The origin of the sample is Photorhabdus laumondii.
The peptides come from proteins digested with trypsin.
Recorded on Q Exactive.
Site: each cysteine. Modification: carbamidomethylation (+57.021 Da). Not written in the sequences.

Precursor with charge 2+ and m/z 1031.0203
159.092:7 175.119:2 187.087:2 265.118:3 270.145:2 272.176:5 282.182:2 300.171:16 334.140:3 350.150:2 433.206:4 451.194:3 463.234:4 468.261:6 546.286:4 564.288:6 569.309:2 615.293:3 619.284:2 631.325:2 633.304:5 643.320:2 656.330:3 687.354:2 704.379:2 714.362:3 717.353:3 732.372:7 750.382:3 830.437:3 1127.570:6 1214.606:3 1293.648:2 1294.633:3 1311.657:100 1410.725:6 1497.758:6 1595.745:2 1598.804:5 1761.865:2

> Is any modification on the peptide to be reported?
Negative.

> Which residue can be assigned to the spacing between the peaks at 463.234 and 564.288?
Subtraction gives 101.054, which matches the residue mass of threonine (T) (101.048).

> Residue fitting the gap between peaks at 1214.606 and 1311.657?
The gap equals 97.051 and corresponds to proline (P), which has a residue mass of 97.053.

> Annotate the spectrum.
175.119 y1 +R, 546.286 y4 +EIE, 717.353 y6 +GN, 830.437 y7 +L, 1127.570 y10 +PAE, 1214.606 y11 +S, 1311.657 y12 +P, 656.330 y12++, 1410.725 y13 +V, 1497.758 y14 +S, 1598.804 y15 +T, 1761.865 y16 +Y, 300.171 b2 +LW, 463.234 b3 +Y, 564.288 b4 +T, 750.382 b6 +SV, 1293.648 y12-H2O, 1294.633 y12-NH3, 633.304 b5-H2O, 732.372 b6-H2O, 272.176 a2, 265.118 internal YT, 350.150 internal WY, 451.194 internal WYT, 159.092 Imm-W

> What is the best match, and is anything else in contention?
LWYTSVPSPAELGNEIER [high, 99%]

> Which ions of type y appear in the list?
y1, y4, y6, y7, y10, y11, y12, y13, y14, y15 and y16.